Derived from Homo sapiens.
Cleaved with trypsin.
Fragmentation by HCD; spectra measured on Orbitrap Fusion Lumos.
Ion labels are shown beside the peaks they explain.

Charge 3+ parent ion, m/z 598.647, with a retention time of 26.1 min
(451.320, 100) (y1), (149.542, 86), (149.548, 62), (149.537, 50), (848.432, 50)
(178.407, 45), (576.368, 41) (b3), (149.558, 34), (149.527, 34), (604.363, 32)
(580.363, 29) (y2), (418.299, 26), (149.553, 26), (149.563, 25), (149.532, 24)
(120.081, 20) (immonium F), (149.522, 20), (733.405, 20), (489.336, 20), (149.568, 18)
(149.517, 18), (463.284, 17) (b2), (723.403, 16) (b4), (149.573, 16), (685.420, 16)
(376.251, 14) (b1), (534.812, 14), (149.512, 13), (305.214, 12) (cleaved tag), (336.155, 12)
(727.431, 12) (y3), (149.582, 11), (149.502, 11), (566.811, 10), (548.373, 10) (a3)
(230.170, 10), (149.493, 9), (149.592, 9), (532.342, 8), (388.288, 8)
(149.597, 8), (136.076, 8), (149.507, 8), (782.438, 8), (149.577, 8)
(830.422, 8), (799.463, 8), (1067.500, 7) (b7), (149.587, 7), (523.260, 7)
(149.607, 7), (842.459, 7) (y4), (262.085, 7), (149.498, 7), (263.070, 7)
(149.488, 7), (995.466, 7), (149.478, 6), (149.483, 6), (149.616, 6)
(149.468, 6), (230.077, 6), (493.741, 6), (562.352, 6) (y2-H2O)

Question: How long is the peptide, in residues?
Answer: 10 residues long.

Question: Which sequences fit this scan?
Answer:
* [+304.2071]-ASLM[+15.9949]NDDFEK[+304.2071] - 99%

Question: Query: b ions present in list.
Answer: b1, b2, b3, b4 and b7.